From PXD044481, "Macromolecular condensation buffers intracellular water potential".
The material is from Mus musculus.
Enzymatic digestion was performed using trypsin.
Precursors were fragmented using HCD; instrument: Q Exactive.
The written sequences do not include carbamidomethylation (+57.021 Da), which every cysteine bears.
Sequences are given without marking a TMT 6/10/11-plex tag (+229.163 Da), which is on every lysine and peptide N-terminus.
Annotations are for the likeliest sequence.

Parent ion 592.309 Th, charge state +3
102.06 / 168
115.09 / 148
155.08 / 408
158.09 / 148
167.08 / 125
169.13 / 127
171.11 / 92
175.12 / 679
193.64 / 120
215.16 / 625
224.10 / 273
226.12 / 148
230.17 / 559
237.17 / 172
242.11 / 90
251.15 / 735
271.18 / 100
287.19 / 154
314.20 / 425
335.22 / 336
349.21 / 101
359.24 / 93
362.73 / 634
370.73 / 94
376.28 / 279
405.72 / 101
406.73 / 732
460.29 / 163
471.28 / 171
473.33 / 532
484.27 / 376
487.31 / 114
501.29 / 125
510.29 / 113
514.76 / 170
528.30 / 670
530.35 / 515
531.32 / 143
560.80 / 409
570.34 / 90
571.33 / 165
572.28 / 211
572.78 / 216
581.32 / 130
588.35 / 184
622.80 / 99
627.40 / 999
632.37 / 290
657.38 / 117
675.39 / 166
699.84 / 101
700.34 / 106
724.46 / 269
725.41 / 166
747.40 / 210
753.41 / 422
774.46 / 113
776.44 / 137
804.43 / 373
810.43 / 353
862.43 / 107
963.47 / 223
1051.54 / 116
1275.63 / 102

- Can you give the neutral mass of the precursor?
  Using (m/z − 1.00728) × 3, the mass is 1773.905 Da.

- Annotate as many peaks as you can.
  175.12 y1 +R
359.24 y3 +AL
460.29 y4 +T
531.32 y5 +A
632.37 y6 +T
747.40 y7 +D
862.43 y8 +D
963.47 y9 +T
193.64 b1++ +R
501.29 b2 +D
251.15 b2++
349.21 b4++ +PV
406.73 b5++ +D
514.76 b7++ +TD
572.28 b8++ +D
622.80 b9++ +T
158.09 y1-NH3
271.18 y2-NH3
484.27 b2-NH3
581.32 b3-NH3
699.84 b11-H2O++
230.17 cleaved tag
572.78 b8++ isotope
700.34 b11-H2O++ isotope

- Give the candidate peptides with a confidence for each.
  RDPVDTDDTATALR [0.99]
Probable second peptide in the scan: GPSGPQGPSGPPGPK/3 at m/z 592.33, with y1 376.28, b3 471.28, y2 473.33, b4 528.30, y3 530.35, y4 627.40, y5 724.46, b6 753.41, b7 810.43, b10 1051.54